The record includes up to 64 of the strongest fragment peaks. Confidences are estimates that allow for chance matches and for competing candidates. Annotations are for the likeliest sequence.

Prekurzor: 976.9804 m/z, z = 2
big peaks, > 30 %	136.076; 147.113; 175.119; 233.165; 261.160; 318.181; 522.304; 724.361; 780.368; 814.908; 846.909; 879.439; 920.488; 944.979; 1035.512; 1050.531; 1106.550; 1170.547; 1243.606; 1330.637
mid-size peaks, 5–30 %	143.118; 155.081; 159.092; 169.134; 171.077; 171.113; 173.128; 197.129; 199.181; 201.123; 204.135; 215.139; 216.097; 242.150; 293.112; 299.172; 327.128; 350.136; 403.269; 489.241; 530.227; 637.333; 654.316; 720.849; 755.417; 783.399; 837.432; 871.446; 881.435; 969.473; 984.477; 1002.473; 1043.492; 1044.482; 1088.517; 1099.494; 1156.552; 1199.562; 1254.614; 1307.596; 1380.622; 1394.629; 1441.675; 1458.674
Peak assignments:
m/z 175.119: y1
m/z 233.165: a2
m/z 261.160: b2
m/z 299.172: internal GLQ
m/z 318.181: b3
m/z 522.304: y4
m/z 637.333: y5
m/z 654.316: y11(2+)
m/z 724.361: y6
m/z 814.908: y15-CH4SO(2+)
m/z 837.432: y7
m/z 846.909: y15(2+)
m/z 920.488: y8-CH4SO
m/z 944.979: p-CH4SO(2+)
m/z 969.473: b9
m/z 984.477: y8
m/z 1035.512: y9-CH4SO
m/z 1099.494: y9
m/z 1106.550: y10-CH4SO
m/z 1170.547: y10
m/z 1243.606: y11-CH4SO
m/z 1307.596: y11
m/z 1330.637: y12-CH4SO
m/z 1394.629: y12
Shortlist:
1) FLGLQSHADM(ox)ISDSLFR, almost certain
Modified residues: oxidation on M10 | Theoretical neutral mass: 1951.9462 Da | Error: +0.0 ppm | Bond coverage: 12 of 16 | Protein: Isocitrate dehydrogenase [NAD] subunit, mitochondrial (idhg-1, Q20049) | Species: Caenorhabditis elegans

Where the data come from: Organisms in this study: Caenorhabditis elegans and Homo sapiens. The protease here was trypsin. Setup: Q Exactive HF, HCD.